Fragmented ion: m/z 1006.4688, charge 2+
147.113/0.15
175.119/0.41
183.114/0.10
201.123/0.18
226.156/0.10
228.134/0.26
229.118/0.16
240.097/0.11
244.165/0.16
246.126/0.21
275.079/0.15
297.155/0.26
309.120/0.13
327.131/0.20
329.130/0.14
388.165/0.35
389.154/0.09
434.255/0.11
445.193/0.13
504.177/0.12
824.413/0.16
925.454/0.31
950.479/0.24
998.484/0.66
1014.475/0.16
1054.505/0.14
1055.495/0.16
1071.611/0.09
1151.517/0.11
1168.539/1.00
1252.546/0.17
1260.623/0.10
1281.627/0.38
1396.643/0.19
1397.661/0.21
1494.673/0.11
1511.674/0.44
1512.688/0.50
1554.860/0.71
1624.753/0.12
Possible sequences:
1. LNC[Carbamidomethyl]IDDINETFNEMKR | high
Mods: carbamidomethylation on C3; Chemical formula: C83H134N24O30S2; Calculated mass: 2010.9139 Da; Mass error: +4.5 ppm; Matched intensity: 55%; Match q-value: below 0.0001; Observed mass: 2010.923 Da; Order taken from the database: L1-N2, F11-E13, M14-K15
Annotation: 175.119 = y1 | 434.255 = y3 | 824.413 = y6 | 925.454 = y7 | 1054.505 = y8 | 1168.539 = y9 | 1281.627 = y10 | 1396.643 = y11 | 1511.674 = y12 | 1624.753 = y13 | 228.134 = b2 | 388.165 = b3 | 1151.517 = y9-17 | 1494.673 = y12-17 | 201.123 = internal ID-28 | 229.118 = internal ID | 275.079 = internal NC[Carbamidomethyl] | 504.177 = internal C[Carbamidomethyl]IDD | 1512.688 = y12 isotope

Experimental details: Biological source: Schistosoma mansoni. Sample conditions: material: male posterior third (back end); time: adult, 45 days after mouse infection; sex: male. Digested with trypsin.